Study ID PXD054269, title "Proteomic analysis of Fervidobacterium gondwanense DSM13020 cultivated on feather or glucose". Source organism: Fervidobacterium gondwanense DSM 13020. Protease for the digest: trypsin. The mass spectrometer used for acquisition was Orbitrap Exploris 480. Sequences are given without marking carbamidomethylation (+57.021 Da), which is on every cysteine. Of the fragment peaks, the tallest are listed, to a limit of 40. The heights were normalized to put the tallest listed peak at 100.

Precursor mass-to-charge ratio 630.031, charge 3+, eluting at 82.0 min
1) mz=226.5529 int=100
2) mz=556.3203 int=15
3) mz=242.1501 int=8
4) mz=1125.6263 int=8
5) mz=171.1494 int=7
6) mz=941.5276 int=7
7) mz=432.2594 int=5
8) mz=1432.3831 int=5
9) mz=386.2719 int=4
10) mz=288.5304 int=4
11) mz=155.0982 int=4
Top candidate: AGILGLTHALANSLGPNIR (prob. 60%)
Measured neutral mass: 1887.071 Da
Annotation:
mz,ion
556.3203,y5
941.5276,y9
1125.6263,y11
242.1501,b3